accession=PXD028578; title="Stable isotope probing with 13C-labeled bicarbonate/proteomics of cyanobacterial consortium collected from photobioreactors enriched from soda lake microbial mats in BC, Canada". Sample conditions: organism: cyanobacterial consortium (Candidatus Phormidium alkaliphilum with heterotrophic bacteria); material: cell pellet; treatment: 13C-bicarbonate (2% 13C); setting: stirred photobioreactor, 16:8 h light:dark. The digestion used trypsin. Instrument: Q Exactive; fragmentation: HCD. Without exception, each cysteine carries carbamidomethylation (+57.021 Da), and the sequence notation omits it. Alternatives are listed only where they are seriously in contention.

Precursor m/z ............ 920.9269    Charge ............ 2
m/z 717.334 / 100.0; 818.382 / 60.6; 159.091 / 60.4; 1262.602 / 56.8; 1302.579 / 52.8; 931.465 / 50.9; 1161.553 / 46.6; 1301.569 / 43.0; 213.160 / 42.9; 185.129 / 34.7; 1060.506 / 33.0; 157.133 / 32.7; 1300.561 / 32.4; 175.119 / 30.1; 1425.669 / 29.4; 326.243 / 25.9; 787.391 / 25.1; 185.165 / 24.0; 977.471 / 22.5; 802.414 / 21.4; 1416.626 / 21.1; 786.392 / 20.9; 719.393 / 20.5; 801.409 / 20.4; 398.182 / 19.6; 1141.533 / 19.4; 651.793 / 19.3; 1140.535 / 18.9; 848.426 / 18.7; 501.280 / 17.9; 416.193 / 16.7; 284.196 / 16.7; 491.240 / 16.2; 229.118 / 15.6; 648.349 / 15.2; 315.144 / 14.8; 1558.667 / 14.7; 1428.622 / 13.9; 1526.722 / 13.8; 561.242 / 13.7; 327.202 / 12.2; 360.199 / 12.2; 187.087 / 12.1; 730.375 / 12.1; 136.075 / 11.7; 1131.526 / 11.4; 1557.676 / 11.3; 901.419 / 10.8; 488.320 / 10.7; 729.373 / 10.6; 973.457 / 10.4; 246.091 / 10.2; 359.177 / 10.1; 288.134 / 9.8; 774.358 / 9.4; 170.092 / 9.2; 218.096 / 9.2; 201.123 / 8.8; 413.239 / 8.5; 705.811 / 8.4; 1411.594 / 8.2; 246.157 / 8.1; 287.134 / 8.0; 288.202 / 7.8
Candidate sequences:
- AIVEQCYEEACSLIR [probable, 90%]
Monoisotopic mass: 1839.8495 Da | Mass error: -5.6 ppm | Measured neutral mass: 1839.839 Da
Peak labels:
m/z 717.334 / 100.0 "?"; 818.382 / 60.6 "?"; 159.091 / 60.4 "?"; 1262.602 / 56.8 "?"; 1302.579 / 52.8 "y10+ 2nd isotope"; 931.465 / 50.9 "?"; 1161.553 / 46.6 "?"; 1301.569 / 43.0 "y10+ isotope"; 213.160 / 42.9 "?"; 185.129 / 34.7 "b2+"; 1060.506 / 33.0 "?"; 157.133 / 32.7 "a2+"; 1300.561 / 32.4 "y10+"; 175.119 / 30.1 "y1+"; 1425.669 / 29.4 "?"; 326.243 / 25.9 "?"; 787.391 / 25.1 "?"; 185.165 / 24.0 "?"; 977.471 / 22.5 "y8+"; 802.414 / 21.4 "?"; 1416.626 / 21.1 "?"; 786.392 / 20.9 "?"; 719.393 / 20.5 "y6+"; 801.409 / 20.4 "?"; 398.182 / 19.6 "?"; 1141.533 / 19.4 "y9+ isotope"; 651.793 / 19.3 "?"; 1140.535 / 18.9 "y9+"; 848.426 / 18.7 "y7+"; 501.280 / 17.9 "?"; 416.193 / 16.7 "?"; 284.196 / 16.7 "b3+"; 491.240 / 16.2 "?"; 229.118 / 15.6 "?"; 648.349 / 15.2 "y5+"; 315.144 / 14.8 "?"; 1558.667 / 14.7 "y12+ isotope"; 1428.622 / 13.9 "y11+"; 1526.722 / 13.8 "?"; 561.242 / 13.7 "?"; 327.202 / 12.2 "?"; 360.199 / 12.2 "?"; 187.087 / 12.1 "?"; 730.375 / 12.1 "?"; 136.075 / 11.7 "Y immonium"; 1131.526 / 11.4 "?"; 1557.676 / 11.3 "y12+"; 901.419 / 10.8 "?"; 488.320 / 10.7 "y4+"; 729.373 / 10.6 "?"; 973.457 / 10.4 "?"; 246.091 / 10.2 "?"; 359.177 / 10.1 "?"; 288.134 / 9.8 "?"; 774.358 / 9.4 "?"; 170.092 / 9.2 "?"; 218.096 / 9.2 "?"; 201.123 / 8.8 "?"; 413.239 / 8.5 "b4+"; 705.811 / 8.4 "y11-H2O++"; 1411.594 / 8.2 "y11-NH3+"; 246.157 / 8.1 "?"; 287.134 / 8.0 "?"; 288.202 / 7.8 "y2+"